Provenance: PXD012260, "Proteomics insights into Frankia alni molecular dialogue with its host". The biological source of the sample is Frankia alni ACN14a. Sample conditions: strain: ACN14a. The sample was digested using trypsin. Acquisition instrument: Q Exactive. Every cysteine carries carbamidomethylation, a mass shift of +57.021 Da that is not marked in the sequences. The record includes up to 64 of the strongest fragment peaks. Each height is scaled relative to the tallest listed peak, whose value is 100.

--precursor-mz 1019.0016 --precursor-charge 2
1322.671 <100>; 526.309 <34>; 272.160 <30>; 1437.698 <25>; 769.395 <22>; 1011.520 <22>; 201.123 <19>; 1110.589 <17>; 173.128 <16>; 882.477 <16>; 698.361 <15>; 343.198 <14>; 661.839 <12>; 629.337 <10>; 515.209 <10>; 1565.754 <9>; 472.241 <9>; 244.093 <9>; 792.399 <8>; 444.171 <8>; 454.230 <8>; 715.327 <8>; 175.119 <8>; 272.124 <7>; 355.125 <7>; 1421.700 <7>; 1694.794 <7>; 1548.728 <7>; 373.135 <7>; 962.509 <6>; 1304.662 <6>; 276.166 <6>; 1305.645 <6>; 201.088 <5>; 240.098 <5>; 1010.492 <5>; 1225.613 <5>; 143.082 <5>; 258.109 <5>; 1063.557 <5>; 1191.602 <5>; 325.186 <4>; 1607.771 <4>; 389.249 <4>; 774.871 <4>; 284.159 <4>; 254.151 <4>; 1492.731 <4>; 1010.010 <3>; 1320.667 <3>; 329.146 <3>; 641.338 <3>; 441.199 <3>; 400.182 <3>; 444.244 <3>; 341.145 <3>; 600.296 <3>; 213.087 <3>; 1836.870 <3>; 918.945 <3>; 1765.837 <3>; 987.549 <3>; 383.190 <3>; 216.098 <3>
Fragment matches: y1 (175.12), y2 (276.17), y3 (389.25), y4 (526.31), y5 (641.34), y6 (698.36), y7 (769.40), y8 (882.48), y9 (1011.52), y10 (1110.59), y11 (1225.61), y12 (1322.67), y12(2+) (661.84), y13 (1437.70), y14 (1565.75), y15 (1694.79), y16 (1765.84), y17 (1836.87), y17(2+) (918.95), b2 (201.12), b3 (272.16), b4 (343.20), b5 (472.24), b6 (600.30), b7 (715.33), y12-H2O (1304.66), y12-NH3 (1305.65), y14-NH3 (1548.73), y14-NH3(2+) (774.87), b3-H2O (254.15), b4-H2O (325.19), b5-H2O (454.23), a2 (173.13), a5 (444.24), prec-NH3(2+) (1010.49), internal AA (143.08), internal AE (201.09), internal DP (213.09), internal QD-CO (216.10), internal EQ-H2O (240.10), internal QD (244.09), internal EQ (258.11), internal AAE (272.12), internal AEQ (329.15), internal QDP (341.15), internal EQD-H2O (355.13), internal EQD (373.14), internal AAEQ (400.18), internal PDVE (441.20), internal AEQD (444.17)
Candidates:
1) SIAAEQDPDVEIAGDHLTR (confidence 0.99)
Bond coverage: 17 of 18
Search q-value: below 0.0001
From protein: CBS domain-containing protein (FRAAL5840, Q0RDJ7)
Position in protein: 56-74
Observed mass: 2035.989 Da